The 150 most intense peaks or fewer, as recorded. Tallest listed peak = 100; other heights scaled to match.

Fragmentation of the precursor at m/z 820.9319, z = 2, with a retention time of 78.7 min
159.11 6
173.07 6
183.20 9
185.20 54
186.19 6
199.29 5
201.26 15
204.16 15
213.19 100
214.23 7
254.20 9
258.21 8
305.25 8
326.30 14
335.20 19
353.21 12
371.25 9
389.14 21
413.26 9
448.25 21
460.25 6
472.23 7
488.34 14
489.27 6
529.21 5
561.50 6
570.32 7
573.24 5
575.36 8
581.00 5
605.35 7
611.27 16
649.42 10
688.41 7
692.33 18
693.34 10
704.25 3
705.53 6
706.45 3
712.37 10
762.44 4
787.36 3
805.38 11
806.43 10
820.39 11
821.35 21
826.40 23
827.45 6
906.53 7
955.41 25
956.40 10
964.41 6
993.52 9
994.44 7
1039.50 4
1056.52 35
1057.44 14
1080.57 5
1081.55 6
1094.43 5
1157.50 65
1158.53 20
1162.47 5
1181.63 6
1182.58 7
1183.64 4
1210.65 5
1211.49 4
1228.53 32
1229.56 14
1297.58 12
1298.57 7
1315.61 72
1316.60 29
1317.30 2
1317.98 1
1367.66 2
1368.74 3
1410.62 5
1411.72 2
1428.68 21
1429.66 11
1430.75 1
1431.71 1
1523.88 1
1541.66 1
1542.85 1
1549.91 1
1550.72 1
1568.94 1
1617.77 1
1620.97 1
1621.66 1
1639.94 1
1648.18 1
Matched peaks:
  204.16 y(1)
  335.20 y(2)
  448.25 y(3)
  611.27 y(4)
  712.37 y(5)
  826.40 y(6)
  955.41 y(7)
  1056.52 y(8)
  1157.50 y(9)
  1228.53 y(10)
  1315.61 y(11)
  1428.68 y(12)
  213.19 b(2)
  326.30 b(3)
  413.26 b(4)
  1039.50 y(8)-NH3
  570.32 y(9)-H2O++
  1210.65 y(10)-H2O
  1297.58 y(11)-H2O
  649.42 y(11)-H2O++
  1410.62 y(12)-H2O
  762.44 y(13)-H2O++
  185.20 a(2)
  787.36 a(8)
  827.45 y(6) iso1
  956.40 y(7) iso1
  1057.44 y(8) iso1
  1158.53 y(9) iso1
  1229.56 y(10) iso1
  1316.60 y(11) iso1
  1429.66 y(12) iso1
Shortlist:
1) VLISATTENTYLMK[Carbamidomethyl]: leaning
2) VLISATTENTYLM[Carbamidomethyl]K: doubtful
Measured neutral mass: 1639.849 Da

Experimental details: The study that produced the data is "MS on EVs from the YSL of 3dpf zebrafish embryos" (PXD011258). Organism of origin: Danio rerio. Enzyme used for proteolysis: trypsin. The measurements used LTQ Orbitrap as the mass spectrometer and HCD for fragmentation. The fragment scans are low resolution (about ±0.5 m/z).